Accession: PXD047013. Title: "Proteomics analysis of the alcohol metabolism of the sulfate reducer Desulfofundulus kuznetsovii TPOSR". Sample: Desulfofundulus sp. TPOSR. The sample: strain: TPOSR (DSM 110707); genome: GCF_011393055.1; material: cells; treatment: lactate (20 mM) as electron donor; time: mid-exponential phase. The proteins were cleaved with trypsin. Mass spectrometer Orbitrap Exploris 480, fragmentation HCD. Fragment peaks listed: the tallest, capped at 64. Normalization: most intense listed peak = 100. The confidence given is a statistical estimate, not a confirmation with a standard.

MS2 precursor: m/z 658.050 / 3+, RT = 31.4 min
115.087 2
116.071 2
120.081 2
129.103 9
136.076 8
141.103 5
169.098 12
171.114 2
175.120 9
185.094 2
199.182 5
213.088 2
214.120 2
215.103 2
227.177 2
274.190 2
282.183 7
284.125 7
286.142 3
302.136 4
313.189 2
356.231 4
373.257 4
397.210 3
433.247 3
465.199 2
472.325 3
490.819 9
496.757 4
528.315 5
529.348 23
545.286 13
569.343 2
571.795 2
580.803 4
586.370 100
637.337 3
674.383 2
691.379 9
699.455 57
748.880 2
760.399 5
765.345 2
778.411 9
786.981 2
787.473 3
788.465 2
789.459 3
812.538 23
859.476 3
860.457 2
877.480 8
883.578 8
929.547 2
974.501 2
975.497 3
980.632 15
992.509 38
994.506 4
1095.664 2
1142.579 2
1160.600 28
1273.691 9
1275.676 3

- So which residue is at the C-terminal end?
  R (arginine).

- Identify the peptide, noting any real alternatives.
  1) KVQTAYSVDPALIGGVVVR	99%

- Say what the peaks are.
  586.370 is y6; 699.455 is y7; 992.509 is b9; 1160.600 is b11; 812.538 is y8; 529.348 is y5; 980.632 is y10; 545.286 is b10²⁺; 169.098 is internal PA; 490.819 is y10²⁺; 1273.691 is b12; 175.120 is y1; 691.379 is b6; 778.411 is b7; 877.480 is b8; 136.076 is imm(Y); 883.578 is y9; 282.183 is internal PAL; 284.125 is internal DPA; 528.315 is b5; 760.399 is b7-H2O; 141.103 is internal PA-CO; 199.182 is internal LI-CO; 496.757 is b9²⁺; 302.136 is internal SVD; 580.803 is b11²⁺; 356.231 is b3; 373.257 is y3; 397.210 is internal DPAL; 859.476 is b8-H2O; 637.337 is b12²⁺; 472.325 is y4; 171.114 is internal IG; 1095.664 is y11; 465.199 is internal YSVD; 213.088 is internal DP; 214.120 is internal GGV; 860.457 is b8-NH3; 313.189 is internal GGVV; 974.501 is b9-H2O; 571.795 is b11-H2O²⁺; 274.190 is y2; 185.094 is internal DP-CO; 569.343 is y6-NH3; 1142.579 is b11-H2O; 215.103 is internal VD; 227.177 is internal LI

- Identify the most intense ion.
  Ion: y6. m/z: 586.370. Corresponds to the last 6 residues (GGVVVR), charge 1+.